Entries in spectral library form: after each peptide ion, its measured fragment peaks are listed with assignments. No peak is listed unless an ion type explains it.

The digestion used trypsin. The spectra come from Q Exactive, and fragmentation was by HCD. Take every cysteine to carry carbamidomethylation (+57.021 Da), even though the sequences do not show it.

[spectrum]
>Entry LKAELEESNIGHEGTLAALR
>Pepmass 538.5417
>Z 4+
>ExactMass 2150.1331
Ion m/z & norm. int. & annotation \\
157.134 & 113 & internal-LA-CO \\
158.092 & 89 & y1-NH3 \\
173.092 & 116 & internal-AE-CO \\
175.119 & 512 & y1 \\
183.077 & 57 & internal-AE-H2O \\
185.128 & 58 & internal-LA \\
200.140 & 311 & internal-KA \\
201.087 & 217 & internal-AE \\
217.082 & 70 & internal-ES \\
228.134 & 177 & internal-NI \\
239.114 & 59 & internal-HE-CO \\
242.186 & 181 & b2 \\
267.109 & 147 & internal-HE \\
271.177 & 121 & y2-NH3 \\
288.203 & 214 & y2 \\
313.223 & 97 & b3 \\
314.171 & 85 & internal-AEL \\
342.214 & 68 & y3-NH3 \\
359.240 & 569 & y3 \\
430.278 & 1000 & y4 \\
442.266 & 224 & b4 \\
475.266 & 78 & y9-H2O²⁺ \\
484.270 & 369 & y9²⁺ \\
543.361 & 208 & y5 \\
555.351 & 103 & b5 \\
644.411 & 101 & y6 \\
701.431 & 924 & y7 \\
795.893 & 63 & b15-H2O²⁺ \\
812.463 & 130 & y8-H2O \\
830.474 & 896 & y8 \\
967.534 & 342 & y9 \\
How sure: 99%